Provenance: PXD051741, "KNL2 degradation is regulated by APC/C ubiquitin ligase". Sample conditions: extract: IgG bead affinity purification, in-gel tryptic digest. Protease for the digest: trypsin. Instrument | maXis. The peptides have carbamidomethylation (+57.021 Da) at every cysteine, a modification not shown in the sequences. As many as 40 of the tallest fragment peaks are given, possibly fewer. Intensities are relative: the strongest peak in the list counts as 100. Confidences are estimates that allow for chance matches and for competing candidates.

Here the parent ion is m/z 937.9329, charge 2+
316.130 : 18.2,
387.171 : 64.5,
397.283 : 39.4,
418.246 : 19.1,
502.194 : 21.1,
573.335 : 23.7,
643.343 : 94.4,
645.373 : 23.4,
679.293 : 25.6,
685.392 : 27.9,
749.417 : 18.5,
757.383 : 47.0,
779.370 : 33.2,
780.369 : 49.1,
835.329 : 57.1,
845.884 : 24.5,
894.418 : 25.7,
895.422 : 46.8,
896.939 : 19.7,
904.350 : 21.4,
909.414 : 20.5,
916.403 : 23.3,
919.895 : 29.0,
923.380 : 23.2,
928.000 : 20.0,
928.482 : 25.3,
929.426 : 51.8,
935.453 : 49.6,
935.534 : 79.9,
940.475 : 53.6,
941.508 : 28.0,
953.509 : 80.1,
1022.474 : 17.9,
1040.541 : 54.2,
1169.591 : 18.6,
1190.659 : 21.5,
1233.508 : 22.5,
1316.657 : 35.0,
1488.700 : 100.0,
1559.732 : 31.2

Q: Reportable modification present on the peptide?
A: Yes, it carries deamidation on N5.

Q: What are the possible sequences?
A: SPMAN[Deamidated]GFESPVNPEIER
Confidence: high, 99%

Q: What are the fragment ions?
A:
- 316.130: b3
- 387.171: b4
- 502.194: b5
- 643.343: y5
- 757.383: y6
- 780.369: y14++
- 835.329: b8
- 845.884: y15++
- 894.418: y16++
- 904.350: b9-H2O
- 929.426: prec-NH3++
- 953.509: y8
- 1040.541: y9
- 1169.591: y10
- 1316.657: y11
- 1488.700: y13
- 1559.732: y14